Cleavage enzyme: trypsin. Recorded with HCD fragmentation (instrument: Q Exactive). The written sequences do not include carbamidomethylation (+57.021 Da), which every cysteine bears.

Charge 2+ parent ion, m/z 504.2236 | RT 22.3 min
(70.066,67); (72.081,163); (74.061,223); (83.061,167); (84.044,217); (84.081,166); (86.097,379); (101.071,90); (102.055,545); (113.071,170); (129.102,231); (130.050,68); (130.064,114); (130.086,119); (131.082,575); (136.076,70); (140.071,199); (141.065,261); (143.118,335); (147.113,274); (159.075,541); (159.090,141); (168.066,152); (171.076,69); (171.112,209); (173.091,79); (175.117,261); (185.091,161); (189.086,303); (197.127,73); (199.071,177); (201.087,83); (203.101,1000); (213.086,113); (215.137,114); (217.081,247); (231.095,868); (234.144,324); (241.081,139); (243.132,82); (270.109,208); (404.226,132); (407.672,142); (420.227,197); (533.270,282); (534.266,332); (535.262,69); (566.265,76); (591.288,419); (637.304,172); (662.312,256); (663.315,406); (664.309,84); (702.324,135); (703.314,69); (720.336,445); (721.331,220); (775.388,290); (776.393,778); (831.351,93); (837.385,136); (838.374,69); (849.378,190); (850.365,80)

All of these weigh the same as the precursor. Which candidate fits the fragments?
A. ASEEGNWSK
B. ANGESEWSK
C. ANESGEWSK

It is A, ASEEGNWSK.

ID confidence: 99%
Fragment matches:
m/z 84.044: Imm-E-H2O
m/z 84.081: Imm-K-NH3
m/z 102.055: Imm-E
m/z 129.102: y1-H2O
m/z 130.086: y1-NH3
m/z 131.082: a2
m/z 141.065: b2-H2O
m/z 147.113: y1
m/z 159.075: b2
m/z 159.090: Imm-W
m/z 234.144: y2
m/z 270.109: b3-H2O
m/z 420.227: y3
m/z 534.266: y4
m/z 591.288: y5
m/z 702.324: y6-H2O
m/z 703.314: y6-NH3
m/z 720.336: y6
m/z 831.351: y7-H2O
m/z 849.378: y7